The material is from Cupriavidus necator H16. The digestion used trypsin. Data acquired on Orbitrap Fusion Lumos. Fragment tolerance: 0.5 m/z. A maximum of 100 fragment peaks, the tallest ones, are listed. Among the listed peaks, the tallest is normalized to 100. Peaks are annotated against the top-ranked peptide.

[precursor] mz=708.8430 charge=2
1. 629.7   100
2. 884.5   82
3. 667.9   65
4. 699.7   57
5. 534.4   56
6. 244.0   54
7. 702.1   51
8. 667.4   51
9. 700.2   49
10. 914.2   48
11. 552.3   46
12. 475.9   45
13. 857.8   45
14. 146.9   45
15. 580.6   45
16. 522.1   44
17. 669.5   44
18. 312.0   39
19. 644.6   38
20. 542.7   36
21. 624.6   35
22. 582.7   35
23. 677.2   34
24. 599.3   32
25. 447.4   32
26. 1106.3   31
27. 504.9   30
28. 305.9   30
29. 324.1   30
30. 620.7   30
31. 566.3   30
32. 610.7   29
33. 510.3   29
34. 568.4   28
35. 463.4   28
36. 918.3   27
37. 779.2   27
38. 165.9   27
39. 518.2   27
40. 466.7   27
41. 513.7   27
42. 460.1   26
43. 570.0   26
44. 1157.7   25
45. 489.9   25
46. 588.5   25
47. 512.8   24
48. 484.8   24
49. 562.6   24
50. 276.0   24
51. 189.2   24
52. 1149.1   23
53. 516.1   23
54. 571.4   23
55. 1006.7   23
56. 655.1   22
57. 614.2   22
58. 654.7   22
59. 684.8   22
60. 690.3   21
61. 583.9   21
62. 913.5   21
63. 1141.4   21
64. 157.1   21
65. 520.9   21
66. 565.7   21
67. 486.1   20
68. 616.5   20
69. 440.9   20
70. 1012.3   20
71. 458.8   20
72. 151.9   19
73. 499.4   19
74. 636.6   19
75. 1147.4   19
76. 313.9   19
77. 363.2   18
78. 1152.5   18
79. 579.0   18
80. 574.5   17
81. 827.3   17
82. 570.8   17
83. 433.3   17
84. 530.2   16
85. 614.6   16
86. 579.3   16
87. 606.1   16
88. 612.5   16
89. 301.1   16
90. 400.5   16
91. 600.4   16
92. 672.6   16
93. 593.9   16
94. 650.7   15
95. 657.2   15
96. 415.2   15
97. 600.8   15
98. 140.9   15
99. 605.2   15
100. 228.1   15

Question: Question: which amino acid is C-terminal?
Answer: The residue is lysine (K).

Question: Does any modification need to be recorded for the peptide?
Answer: Yep: oxidation on M2.

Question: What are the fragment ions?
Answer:
146.9: y(1)
244.0: y(2)
276.0: b(2)
415.2: y(4)
486.1: y(5)
516.1: b(4)-NH3
571.4: y(11)++
599.3: y(6)
600.4: y(6) isotope
699.7: p-H2O++
827.3: y(8)
884.5: y(9)
1012.3: y(10)
1141.4: y(11)

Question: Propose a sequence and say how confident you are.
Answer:
- QM(+15.99)EQGEVLAGNPK (prob. 99%)

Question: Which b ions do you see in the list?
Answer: b2.

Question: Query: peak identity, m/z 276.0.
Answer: mz=276.0; ion=b(2); description=the first 2 residues (QM), charge 1+

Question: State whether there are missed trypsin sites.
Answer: No site was missed.

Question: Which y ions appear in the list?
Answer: y1, y2, y4, y5, y6, y8, y9, y10 and y11.